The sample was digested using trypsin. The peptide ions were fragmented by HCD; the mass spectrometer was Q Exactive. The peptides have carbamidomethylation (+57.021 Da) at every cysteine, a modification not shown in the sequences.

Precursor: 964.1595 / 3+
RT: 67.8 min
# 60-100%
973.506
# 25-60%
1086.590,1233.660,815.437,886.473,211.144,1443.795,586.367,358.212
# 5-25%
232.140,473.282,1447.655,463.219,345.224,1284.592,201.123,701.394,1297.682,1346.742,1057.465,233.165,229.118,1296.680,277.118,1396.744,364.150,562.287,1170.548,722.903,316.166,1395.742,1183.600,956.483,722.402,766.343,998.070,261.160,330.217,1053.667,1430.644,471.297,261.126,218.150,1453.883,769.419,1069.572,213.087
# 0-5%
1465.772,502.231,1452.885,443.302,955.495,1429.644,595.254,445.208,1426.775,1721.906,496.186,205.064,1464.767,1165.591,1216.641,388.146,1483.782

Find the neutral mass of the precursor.
2889.457 Da, found by subtracting 1.00728 from the m/z and multiplying the difference by 3.

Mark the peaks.
y2+ at 232.140 | y3+ at 345.224 | y4+ at 473.282 | y5+ at 586.367 | y6+ at 701.394 | y7+ at 815.437 | y8+ at 886.473 | y9+ at 973.506 | y10+ at 1086.590 | y11+ at 1233.660 | y12+ at 1346.742 | y13+ at 1443.795 | y13++ at 722.402 | b4+ at 463.219 | b5+ at 562.287 | b7+ at 766.343 | b9+ at 1057.465 | b10+ at 1170.548 | b12+ at 1284.592 | b13+ at 1447.655 | y9-H2O+ at 955.495 | y9-NH3+ at 956.483 | y10-NH3+ at 1069.572 | y11-NH3+ at 1216.641 | y13-NH3+ at 1426.775 | b3-H2O+ at 316.166 | b4-H2O+ at 445.208 | b13-H2O+ at 1429.644 | internal LS at 201.123 | internal GM[+15.9949] at 205.064 | internal PL at 211.144 | internal LF-CO at 233.165 | internal LF at 261.160 | internal FE at 277.118 | internal PLF at 358.212 | internal SFE at 364.150 | internal SAND at 388.146 | internal PLFL at 471.297 | internal GM[+15.9949]YQ at 496.186 | y13++ iso1 at 722.903 | b13-H2O+ iso1 at 1430.644

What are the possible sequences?
VSFEVGM[+15.9949]YQLGGYPLFLSANDIQLGR
Estimated confidence: confident, 99%
Likely also present: DLAEAIRPDTTLVSIMMANNEIGTIQPIKELAAIAK [z=4] - y2+ at 218.150 | b2+ at 229.118 | b7+ at 769.419 | y10+ at 1053.667 | b11+ at 1183.600 | b12+ at 1296.680 | b13+ at 1395.742 | y14+ at 1452.885